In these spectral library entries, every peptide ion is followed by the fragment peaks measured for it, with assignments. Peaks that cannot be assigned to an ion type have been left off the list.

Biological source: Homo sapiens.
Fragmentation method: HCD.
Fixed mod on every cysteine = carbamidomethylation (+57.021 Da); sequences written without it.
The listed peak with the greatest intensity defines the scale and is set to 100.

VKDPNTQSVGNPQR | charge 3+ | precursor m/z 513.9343
- 175.1189, 26 "y(1)"
- 200.6193, 5 "y(3)^2"
- 212.1029, 10 "internal PN"
- 216.0977, 3 "internal NT"
- 226.1180, 13 "internal PQ"
- 228.1711, 11 "b(2)"
- 230.1128, 4 "internal TQ"
- 286.1490, 4 "y(5)^2"
- 313.1509, 6 "internal PNT"
- 327.1304, 5 "internal DPN"
- 343.1978, 9 "b(3)"
- 383.2035, 19 "y(3)-17"
- 400.2305, 47 "y(3)"
- 428.1754, 4 "internal DPNT"
- 441.2075, 4 "internal PNTQ"
- 497.2448, 11 "y(4)-17"
- 571.2946, 100 "y(5)"
- 670.3629, 28 "y(6)"
- 712.3503, 4 "y(13)-17^2"
- 757.3953, 41 "y(7)"
- 852.4238, 5 "b(8)-18"
How sure: very strong, 99%

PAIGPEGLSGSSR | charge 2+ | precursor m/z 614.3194
- 127.0866, 2 "internal GP-28"
- 141.1021, 29 "a(2)"
- 155.0814, 3 "internal GP"
- 169.0971, 77 "b(2)"
- 175.1189, 4 "y(1)"
- 227.1021, 3 "internal PE"
- 254.1863, 2 "a(3)"
- 282.1808, 14 "b(3)"
- 284.1238, 5 "internal GPE"
- 311.2071, 5 "a(4)"
- 339.2023, 11 "b(4)"
- 397.2073, 2 "internal IGPE"
- 406.2043, 6 "y(4)"
- 436.2154, 3 "y(9)-18^2"
- 445.2219, 20 "y(9)^2"
- 473.7326, 11 "y(10)^2"
- 475.2247, 3 "y(5)-18"
- 493.2363, 16 "y(5)"
- 530.2751, 7 "y(11)^2"
- 588.3088, 3 "y(6)-18"
- 605.3146, 4 "parent-18^2"
- 606.3195, 6 "y(6)"
- 663.3414, 28 "y(7)"
- 774.3733, 3 "y(8)-18"
- 792.3836, 8 "y(8)"
- 871.4262, 2 "y(9)-18"
- 872.4128, 2 "y(9)-17"
- 889.4365, 48 "y(9)"
- 928.4453, 3 "y(10)-18"
- 929.4360, 4 "y(10)-17"
- 946.4580, 100 "y(10)"
- 1059.5424, 33 "y(11)"
- 1130.5790, 14 "y(12)"
How sure: very strong, 99%